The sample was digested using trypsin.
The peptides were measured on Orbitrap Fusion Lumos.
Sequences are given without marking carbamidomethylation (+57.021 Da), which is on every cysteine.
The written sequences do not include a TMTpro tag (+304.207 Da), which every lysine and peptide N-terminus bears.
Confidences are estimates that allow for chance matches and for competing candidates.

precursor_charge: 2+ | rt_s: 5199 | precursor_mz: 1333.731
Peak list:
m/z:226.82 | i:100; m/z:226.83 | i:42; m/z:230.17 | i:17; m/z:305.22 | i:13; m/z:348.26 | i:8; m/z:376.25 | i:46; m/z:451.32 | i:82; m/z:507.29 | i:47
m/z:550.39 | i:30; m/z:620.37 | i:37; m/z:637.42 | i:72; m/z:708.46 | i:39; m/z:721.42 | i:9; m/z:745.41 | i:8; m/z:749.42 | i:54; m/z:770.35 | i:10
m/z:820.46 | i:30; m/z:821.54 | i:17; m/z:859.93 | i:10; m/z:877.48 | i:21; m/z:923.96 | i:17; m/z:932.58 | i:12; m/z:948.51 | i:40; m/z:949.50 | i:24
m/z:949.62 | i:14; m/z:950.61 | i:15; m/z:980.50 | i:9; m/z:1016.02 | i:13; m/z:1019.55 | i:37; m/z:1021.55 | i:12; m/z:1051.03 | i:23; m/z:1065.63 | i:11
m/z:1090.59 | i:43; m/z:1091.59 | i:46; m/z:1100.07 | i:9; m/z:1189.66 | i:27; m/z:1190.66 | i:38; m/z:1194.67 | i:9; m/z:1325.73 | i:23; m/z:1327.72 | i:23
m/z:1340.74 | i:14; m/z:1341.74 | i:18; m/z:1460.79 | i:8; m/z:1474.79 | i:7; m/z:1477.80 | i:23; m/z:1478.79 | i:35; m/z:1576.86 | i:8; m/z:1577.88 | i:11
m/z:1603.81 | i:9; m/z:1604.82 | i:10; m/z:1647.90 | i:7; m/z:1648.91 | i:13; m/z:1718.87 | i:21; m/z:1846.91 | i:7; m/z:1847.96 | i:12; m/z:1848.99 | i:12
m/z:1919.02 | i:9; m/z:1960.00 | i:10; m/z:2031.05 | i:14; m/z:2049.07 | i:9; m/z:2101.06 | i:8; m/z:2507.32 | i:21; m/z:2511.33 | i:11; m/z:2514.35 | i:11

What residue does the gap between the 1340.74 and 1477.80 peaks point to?
The observed gap, 137.06, agrees with the residue mass of histidine (H), 137.06.

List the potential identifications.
{"AMIEAGAAAVHFEDQLASVK": 0.99}

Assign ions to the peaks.
y(1) = 451.32; y(2) = 550.39; y(3) = 637.42; y(4) = 708.46; y(5) = 821.54; y(9) = 1340.74; y(10) = 1477.80; y(11) = 1576.86; y(12) = 1647.90; b(1) = 376.25; b(2) = 507.29; b(3) = 620.37; b(4) = 749.42; b(5) = 820.46; b(6) = 877.48; b(7) = 948.51; b(8) = 1019.55; b(9) = 1090.59; b(10) = 1189.66; y(6)-NH3 = 932.58; y(10)-NH3 = 1460.79; b(19)-NH3++ = 1100.07; a(1) = 348.26; a(4) = 721.42; tag ion = 305.22; b(9) iso1 = 1091.59; b(10) iso1 = 1190.66; y(9) iso1 = 1341.74; y(11) iso1 = 1577.88; y(12) iso1 = 1648.91